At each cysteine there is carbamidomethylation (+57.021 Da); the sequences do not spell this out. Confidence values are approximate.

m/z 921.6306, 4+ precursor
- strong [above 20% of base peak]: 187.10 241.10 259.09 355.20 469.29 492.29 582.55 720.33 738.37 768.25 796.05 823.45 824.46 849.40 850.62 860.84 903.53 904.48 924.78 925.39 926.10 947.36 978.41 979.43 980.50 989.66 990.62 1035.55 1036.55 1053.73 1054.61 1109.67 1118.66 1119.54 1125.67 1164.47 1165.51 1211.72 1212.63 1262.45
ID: K(+8.01)AEQGS(+79.97)EEEGEGEEEEEEGGESK(+8.01)ADDPYAHLSK(+8.01), very high, 99%
PTMs: a heavy SILAC label on K1, phosphorylation on S6, a heavy SILAC label on K23 and a heavy SILAC label on K33; Calculated mass: 3682.5018 Da; Precursor error: -2.3 ppm; Cleavages seen: 10 of 32; From protein: ATP-binding cassette sub-family F member 1 (ABCF1, Q8NE71); Protein's organism: Homo sapiens; Measured neutral mass: 3682.493 Da; Stretches of unproven order: K1-E8, E9-E11, G12-E13, G19-D26, P27-A29, L31-K33
Peak labels:
ion	m/z
y3	355.20
y4	492.29
b11-H3PO4++	582.55
b7-H3PO4	720.33
y15++	796.05
y7	823.45
y7 iso1	824.46
b8-H3PO4	849.40
y16++	860.84
y17++	924.78
b8	947.36
b9-H3PO4	978.41
b9-H3PO4 iso1	979.43
y18-H2O++	980.50
y18++	989.66
y9 or y19++	1053.73
y20++	1118.66
b11-H3PO4	1164.47
b11-H3PO4 iso1	1165.51
y22++	1211.72
b11	1262.45

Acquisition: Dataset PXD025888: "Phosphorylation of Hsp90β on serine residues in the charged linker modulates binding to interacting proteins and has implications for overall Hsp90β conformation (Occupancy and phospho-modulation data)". Derived from Homo sapiens. Acquisition instrument: Orbitrap Fusion. MS2 resolution: low (0.5 m/z tolerance).